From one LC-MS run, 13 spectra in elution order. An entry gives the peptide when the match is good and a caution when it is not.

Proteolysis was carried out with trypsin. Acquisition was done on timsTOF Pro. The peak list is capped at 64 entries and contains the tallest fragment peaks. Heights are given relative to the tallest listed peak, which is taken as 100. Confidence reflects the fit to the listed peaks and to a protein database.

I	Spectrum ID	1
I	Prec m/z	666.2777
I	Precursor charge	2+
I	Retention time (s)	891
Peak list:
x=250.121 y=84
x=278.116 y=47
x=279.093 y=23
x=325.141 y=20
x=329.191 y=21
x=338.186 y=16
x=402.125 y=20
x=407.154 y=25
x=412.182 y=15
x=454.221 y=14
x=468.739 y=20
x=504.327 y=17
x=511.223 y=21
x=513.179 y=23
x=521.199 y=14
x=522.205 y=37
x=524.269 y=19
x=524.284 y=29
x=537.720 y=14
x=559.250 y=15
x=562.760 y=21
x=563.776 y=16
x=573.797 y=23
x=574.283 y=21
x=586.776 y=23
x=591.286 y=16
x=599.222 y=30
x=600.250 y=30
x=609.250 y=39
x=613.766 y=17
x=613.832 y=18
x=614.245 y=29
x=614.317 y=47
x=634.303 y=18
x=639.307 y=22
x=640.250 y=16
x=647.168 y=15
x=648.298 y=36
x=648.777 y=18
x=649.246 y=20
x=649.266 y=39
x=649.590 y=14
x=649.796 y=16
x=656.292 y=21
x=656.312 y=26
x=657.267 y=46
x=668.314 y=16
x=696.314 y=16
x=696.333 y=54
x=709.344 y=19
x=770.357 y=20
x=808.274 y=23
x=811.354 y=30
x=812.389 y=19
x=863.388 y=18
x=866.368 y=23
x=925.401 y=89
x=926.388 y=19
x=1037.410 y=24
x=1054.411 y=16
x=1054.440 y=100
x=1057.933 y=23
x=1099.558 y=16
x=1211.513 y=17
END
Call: NYQ[Deamidated]NDGDSVYR [95%]
Elemental formula: C55H78N16O23 | Calculated mass: 1330.5426 Da | Explained intensity: 41%
Matched peaks: {"y2": 338.186, "y4": 524.284, "y5": 639.307, "y6": 696.333, "y7": 811.354, "y8": 925.401, "y9": 1054.440, "y10++": 609.250, "b2": 278.116, "b3": 407.154, "b4": 521.199, "b7": 808.274, "y9-NH3": 1037.410, "y10-H2O++": 600.250, "a2": 250.121, "precursor-H2O++": 657.267, "internal NDGD": 402.125}

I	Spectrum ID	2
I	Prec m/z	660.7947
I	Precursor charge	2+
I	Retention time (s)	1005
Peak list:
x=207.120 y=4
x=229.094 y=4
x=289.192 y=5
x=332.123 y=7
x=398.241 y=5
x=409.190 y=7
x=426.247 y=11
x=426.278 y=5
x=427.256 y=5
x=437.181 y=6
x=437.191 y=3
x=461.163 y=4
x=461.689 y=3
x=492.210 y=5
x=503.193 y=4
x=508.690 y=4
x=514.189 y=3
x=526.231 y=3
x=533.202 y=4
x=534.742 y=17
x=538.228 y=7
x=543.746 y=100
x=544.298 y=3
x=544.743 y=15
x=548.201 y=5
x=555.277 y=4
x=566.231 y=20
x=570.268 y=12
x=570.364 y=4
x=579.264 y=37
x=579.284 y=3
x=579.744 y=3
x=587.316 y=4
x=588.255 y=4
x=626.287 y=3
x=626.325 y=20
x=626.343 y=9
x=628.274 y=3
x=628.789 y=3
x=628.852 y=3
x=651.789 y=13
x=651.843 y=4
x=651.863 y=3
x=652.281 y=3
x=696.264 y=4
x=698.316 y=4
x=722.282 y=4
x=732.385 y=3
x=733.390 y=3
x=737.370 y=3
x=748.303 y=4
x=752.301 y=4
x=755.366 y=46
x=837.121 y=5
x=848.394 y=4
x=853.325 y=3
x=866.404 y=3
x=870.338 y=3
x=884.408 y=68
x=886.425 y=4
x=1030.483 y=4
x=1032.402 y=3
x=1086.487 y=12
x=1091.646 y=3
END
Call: YAW[Oxidation]EEAEHAAK [90%]
Elemental formula: C59H81N15O20 | Calculated mass: 1319.5782 Da | Explained intensity: 70%
Matched peaks: {"y3": 289.192, "y4": 426.247, "y6": 626.325, "y7": 755.366, "y8": 884.408, "y9": 1086.487, "y9++": 543.746, "y10++": 579.264, "b3": 437.181, "b4": 566.231, "b8": 1032.402, "y8-H2O": 866.404, "y9-H2O++": 534.742, "y10-H2O++": 570.268, "b6-H2O": 748.303, "a3": 409.190, "a4": 538.228, "precursor-H2O++": 651.789, "precursor-NH3++": 652.281, "internal W[Oxidation]E": 332.123, "internal W[Oxidation]EE": 461.163}

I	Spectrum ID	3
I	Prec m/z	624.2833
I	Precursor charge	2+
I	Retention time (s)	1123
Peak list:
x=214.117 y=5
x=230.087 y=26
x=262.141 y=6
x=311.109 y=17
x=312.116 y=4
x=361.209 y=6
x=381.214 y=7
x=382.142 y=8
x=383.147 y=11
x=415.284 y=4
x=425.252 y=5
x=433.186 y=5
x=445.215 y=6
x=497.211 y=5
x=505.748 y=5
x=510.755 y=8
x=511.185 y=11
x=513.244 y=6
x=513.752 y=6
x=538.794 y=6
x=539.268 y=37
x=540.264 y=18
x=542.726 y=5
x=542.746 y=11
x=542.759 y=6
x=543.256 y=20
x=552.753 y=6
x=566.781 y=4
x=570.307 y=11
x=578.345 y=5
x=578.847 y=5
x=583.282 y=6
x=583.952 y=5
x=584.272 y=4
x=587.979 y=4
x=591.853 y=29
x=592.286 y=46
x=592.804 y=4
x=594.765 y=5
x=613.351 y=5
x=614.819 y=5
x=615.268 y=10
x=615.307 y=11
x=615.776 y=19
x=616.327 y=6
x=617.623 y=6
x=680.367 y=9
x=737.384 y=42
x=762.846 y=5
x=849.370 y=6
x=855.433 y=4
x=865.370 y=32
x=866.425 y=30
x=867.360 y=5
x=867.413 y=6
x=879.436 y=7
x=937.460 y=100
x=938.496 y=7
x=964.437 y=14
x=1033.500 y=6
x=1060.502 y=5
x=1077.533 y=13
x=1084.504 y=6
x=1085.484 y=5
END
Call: YM[Oxidation]AQ[Deamidated]GAVEYAK [99%]
Elemental formula: C55H82N12O19S | Calculated mass: 1246.5540 Da | Explained intensity: 44%
Matched peaks: {"y3": 381.214, "y6": 680.367, "y7": 737.384, "y8": 866.425, "y9": 937.460, "y10": 1084.504, "y10++": 542.746, "b2": 311.109, "b3": 382.142, "b4": 511.185, "b8": 867.360, "y5-NH3": 592.286, "y10-CH4SO++": 510.755, "precursor-H2O++": 615.268, "precursor-NH3++": 615.776}

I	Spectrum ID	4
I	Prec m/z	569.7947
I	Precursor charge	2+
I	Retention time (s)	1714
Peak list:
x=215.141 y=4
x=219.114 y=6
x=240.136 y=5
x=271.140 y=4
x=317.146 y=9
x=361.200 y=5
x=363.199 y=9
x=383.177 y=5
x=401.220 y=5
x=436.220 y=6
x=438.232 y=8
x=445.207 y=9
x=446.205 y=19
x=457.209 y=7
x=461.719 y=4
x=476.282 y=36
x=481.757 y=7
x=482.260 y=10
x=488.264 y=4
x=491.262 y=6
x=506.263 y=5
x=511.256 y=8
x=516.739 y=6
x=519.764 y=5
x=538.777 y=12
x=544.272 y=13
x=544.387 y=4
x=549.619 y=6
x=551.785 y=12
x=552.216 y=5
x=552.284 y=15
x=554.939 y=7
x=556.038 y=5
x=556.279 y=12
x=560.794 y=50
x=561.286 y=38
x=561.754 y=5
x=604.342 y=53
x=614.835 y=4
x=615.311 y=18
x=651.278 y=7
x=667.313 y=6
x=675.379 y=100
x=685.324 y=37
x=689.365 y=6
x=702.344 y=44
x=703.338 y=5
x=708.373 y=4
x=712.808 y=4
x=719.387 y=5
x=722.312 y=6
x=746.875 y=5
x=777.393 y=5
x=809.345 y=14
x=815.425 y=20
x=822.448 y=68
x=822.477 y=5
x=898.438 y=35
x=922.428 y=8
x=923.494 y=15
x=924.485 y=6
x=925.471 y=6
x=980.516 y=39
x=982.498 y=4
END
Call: SAGTFAQLTSR [75%]; else something unlisted [25%]
Matched peaks: {"y3": 363.199, "y4": 476.282, "y5": 604.342, "y6": 675.379, "y7": 822.448, "y8": 923.494, "y9": 980.516, "b4": 317.146, "y9-H2O++": 481.757, "b5-H2O": 446.205, "precursor-H2O++": 560.794, "precursor-NH3++": 561.286, "internal LT": 215.141, "internal FA": 219.114}

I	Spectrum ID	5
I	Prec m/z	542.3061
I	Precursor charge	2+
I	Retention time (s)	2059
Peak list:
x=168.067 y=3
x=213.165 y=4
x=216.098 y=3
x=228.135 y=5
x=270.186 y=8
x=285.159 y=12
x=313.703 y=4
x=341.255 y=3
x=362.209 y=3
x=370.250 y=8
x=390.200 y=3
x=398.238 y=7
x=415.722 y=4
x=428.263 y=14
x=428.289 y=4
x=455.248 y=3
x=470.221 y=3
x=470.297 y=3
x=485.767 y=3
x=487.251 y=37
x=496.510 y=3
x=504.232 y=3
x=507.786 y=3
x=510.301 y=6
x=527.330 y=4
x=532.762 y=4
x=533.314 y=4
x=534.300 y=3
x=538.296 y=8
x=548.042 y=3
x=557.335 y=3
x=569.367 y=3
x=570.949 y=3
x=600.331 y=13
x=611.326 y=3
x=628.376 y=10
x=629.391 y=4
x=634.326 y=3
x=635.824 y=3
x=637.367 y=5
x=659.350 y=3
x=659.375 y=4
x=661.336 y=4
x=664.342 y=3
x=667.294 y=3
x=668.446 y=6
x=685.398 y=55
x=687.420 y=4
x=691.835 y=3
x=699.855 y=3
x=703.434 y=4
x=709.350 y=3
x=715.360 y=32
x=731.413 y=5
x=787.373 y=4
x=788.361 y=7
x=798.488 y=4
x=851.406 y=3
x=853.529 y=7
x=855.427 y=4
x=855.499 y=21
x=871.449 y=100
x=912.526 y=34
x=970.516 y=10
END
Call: IVGVDLPQN[Deamidated]K [60%]; else IVGVDLPQ[Deamidated]NK [40%]
Matched peaks under the best match: {"y3": 390.200, "y4": 487.251, "y5": 600.331, "y6": 715.360, "y8": 871.449, "y9": 970.516, "y9++": 485.767, "b3": 270.186, "y4-NH3": 470.221}

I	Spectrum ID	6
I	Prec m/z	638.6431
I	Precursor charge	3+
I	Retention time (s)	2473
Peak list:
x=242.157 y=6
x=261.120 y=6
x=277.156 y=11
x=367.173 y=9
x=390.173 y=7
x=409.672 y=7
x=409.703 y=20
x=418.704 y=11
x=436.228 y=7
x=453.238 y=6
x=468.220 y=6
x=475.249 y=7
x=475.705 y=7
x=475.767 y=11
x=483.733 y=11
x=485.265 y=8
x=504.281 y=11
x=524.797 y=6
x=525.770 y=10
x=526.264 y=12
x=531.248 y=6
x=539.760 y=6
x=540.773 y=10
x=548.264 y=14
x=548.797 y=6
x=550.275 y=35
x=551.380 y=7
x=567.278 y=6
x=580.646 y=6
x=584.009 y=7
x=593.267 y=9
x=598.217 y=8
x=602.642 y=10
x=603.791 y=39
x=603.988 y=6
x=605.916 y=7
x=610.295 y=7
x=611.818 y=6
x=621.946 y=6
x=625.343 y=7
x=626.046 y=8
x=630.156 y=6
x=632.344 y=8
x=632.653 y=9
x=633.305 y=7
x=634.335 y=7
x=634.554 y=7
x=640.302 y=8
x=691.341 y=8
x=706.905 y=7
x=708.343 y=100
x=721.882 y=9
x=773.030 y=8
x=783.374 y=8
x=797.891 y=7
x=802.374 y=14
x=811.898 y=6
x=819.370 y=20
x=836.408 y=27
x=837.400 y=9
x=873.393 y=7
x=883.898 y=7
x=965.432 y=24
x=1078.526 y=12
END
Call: IKQDW[Oxidation]DYLQASNNFR [70%]; else something unlisted [30%]
Matched peaks: {"y3": 436.228, "y4": 550.275, "y6": 708.343, "y7": 836.408, "y7++": 418.704, "y8++": 475.249, "b4": 485.265, "b6": 802.374, "b7": 965.432, "b8": 1078.526, "b8++": 539.760, "b9++": 603.791, "y7-NH3": 819.370, "y7-H2O++": 409.703, "y9-NH3++": 548.264, "b8-NH3++": 531.248, "internal YL": 277.156}

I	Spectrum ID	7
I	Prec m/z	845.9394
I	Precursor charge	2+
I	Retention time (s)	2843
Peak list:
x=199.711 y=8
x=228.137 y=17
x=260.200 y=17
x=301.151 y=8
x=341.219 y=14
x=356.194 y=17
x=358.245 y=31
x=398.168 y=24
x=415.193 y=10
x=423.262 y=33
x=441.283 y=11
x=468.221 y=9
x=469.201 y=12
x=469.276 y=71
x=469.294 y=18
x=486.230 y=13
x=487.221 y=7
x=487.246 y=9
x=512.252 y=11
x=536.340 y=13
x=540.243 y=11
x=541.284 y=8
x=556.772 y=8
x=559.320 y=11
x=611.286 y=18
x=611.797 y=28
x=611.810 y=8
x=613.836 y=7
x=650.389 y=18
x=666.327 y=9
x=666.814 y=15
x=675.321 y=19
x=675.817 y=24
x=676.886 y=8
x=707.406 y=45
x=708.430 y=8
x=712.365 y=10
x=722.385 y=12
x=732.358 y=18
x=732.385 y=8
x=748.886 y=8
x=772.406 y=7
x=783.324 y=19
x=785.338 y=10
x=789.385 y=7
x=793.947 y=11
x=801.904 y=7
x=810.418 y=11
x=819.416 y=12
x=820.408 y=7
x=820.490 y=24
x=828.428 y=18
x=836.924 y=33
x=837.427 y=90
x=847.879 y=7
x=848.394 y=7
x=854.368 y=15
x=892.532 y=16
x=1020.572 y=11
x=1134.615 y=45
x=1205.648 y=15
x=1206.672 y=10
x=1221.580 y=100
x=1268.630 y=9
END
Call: ATGANAAGE[Carbamidomethyl]ALGNLYIK [55%]; else something unlisted [45%]
Matched peaks: {"y2": 260.200, "y3": 423.262, "y4": 536.340, "y5": 650.389, "y6": 707.406, "y7": 820.490, "y10": 1134.615, "y11": 1205.648, "y16++": 810.418, "b4": 301.151, "b5": 415.193, "b6": 486.230, "b14": 1268.630, "y14-H2O++": 722.385, "y16-NH3++": 801.904, "b5-NH3": 398.168, "b6-H2O": 468.221, "b6-NH3": 469.201, "b7-NH3": 540.243, "b9-NH3": 783.324, "b10-NH3": 854.368, "precursor-H2O++": 836.924, "precursor-NH3++": 837.427, "internal ALGN": 356.194}

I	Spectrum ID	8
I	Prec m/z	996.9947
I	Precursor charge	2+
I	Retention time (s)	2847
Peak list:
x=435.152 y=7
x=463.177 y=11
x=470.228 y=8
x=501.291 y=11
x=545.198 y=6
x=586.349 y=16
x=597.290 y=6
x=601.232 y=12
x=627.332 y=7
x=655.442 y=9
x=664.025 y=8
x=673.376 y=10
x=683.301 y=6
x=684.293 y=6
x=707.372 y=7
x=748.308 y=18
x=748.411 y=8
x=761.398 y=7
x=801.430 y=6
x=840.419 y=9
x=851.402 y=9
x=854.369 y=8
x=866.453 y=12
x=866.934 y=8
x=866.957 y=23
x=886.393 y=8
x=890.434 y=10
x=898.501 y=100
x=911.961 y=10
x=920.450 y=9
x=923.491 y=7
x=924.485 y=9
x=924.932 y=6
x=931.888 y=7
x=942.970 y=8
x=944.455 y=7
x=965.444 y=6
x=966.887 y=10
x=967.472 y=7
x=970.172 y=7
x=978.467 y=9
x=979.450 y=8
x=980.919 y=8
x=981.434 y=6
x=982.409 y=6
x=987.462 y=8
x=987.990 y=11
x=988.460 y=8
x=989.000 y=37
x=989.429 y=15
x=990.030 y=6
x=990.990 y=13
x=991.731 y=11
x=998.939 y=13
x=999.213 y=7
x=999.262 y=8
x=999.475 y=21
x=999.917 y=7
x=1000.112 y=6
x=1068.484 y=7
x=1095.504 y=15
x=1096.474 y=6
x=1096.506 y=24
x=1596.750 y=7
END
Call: no reliable match

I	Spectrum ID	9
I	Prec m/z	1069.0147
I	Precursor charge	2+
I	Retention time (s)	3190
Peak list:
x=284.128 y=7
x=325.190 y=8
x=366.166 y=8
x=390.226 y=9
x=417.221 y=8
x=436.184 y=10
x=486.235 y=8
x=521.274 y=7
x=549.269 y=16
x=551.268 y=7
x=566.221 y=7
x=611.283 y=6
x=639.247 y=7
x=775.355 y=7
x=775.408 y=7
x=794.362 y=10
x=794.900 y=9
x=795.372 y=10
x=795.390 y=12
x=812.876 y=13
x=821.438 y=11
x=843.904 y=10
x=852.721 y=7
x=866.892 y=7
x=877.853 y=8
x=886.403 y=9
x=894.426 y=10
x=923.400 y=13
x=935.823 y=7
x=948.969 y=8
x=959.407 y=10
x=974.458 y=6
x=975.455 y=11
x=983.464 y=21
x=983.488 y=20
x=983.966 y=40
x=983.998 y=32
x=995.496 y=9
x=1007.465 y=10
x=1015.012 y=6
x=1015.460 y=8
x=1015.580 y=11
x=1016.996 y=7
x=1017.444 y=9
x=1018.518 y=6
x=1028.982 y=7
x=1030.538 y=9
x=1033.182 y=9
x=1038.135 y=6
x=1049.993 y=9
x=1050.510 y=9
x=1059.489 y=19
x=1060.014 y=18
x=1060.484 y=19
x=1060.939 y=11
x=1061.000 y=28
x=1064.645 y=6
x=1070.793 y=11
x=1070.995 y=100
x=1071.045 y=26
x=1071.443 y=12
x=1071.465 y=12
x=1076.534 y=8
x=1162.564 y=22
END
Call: IGTYNPNTNPATVDLN[Deamidated]FER [30%]; else something unlisted [70%]
Matched peaks: {"y6": 794.362, "y10": 1162.564, "y17++": 983.966, "b5": 549.269, "b9": 975.455, "b4-H2O": 417.221, "a5": 521.274, "precursor-H2O++": 1060.014, "precursor-NH3++": 1060.484}

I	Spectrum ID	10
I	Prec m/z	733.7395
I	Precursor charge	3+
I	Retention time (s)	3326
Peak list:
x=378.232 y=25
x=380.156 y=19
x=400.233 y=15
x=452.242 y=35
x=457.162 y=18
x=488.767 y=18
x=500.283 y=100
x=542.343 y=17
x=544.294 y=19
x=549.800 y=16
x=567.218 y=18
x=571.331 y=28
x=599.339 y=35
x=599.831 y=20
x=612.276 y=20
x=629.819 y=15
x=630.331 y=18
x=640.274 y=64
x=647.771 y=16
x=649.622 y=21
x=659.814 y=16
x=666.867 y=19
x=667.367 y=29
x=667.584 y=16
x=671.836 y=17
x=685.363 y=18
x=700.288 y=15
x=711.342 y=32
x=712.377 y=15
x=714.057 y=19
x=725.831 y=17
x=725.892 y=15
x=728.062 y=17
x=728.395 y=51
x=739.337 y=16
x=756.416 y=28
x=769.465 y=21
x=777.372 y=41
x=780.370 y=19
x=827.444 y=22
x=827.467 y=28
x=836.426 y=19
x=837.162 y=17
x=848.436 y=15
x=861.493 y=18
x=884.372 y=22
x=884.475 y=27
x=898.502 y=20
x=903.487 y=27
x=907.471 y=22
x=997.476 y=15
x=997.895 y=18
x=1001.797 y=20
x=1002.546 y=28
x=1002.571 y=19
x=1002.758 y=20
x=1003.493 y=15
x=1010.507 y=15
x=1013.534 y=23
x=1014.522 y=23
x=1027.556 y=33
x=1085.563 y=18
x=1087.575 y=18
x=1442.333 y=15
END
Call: not identified

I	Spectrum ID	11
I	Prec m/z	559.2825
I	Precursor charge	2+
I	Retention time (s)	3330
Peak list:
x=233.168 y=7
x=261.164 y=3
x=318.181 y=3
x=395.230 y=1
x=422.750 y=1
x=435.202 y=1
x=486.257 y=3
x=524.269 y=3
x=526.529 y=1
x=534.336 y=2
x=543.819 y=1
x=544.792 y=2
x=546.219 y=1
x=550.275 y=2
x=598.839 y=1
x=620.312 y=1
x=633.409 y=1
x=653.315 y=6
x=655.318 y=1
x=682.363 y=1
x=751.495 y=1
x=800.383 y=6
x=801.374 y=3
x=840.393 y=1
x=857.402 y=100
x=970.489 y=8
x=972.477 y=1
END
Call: FLGFEQ[Deamidated]TFK [99%]
Elemental formula: C55H76N10O15 | Calculated mass: 1116.5492 Da | Explained intensity: 85%
Matched peaks: {"y3": 395.230, "y4": 524.269, "y5": 653.315, "y6": 800.383, "y7": 857.402, "y8": 970.489, "b2": 261.164, "b3": 318.181, "a2": 233.168, "precursor-H2O++": 550.275}

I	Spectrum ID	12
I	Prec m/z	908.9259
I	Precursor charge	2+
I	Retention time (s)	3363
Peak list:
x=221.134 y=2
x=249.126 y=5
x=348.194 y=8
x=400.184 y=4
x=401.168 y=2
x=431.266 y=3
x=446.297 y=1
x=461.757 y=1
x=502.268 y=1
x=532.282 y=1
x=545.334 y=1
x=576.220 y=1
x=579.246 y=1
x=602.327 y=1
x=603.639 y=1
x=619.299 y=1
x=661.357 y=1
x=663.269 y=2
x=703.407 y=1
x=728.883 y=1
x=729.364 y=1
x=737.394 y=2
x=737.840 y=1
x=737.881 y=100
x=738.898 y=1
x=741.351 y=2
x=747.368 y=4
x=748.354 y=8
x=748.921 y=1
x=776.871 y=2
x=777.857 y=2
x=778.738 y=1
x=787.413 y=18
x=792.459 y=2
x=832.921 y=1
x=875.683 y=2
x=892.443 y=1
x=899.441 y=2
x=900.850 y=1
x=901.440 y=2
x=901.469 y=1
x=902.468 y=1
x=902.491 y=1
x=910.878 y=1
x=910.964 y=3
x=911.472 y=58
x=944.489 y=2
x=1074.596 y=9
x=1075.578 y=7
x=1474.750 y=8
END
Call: unassigned

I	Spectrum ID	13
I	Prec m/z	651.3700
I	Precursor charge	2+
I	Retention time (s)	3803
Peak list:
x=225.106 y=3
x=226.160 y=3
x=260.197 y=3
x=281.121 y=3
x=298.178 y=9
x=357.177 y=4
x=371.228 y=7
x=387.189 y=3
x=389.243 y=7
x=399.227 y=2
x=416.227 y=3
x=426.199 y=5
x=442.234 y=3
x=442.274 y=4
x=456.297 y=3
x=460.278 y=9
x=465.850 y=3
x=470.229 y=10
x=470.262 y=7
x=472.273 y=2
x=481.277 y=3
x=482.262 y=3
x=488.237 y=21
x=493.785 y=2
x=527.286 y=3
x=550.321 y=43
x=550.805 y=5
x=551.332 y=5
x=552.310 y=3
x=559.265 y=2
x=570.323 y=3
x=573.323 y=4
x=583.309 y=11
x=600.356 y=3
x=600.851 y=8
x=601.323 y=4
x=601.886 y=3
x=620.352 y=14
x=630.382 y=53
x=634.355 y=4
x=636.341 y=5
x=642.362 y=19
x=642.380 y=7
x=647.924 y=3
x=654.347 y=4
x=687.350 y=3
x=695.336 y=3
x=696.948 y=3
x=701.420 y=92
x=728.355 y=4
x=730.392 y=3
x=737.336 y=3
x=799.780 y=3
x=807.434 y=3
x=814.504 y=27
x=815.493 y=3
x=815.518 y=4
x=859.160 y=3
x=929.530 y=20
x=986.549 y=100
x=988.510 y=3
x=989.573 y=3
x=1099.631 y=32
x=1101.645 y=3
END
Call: TTLGDIDALAALK [70%]; else TTLGDIADLAALK [30%]
Matched peaks under the best match: {"y2": 260.197, "y7": 701.420, "y8": 814.504, "y9": 929.530, "y10": 986.549, "y10++": 493.785, "y11": 1099.631, "y11++": 550.321, "y12++": 600.851, "b5": 488.237, "b6": 601.323, "b3-H2O": 298.178, "b5-H2O": 470.229, "b6-H2O": 583.309, "a6": 573.323, "precursor-H2O++": 642.362, "internal TLGD": 387.189, "internal LGDI": 399.227}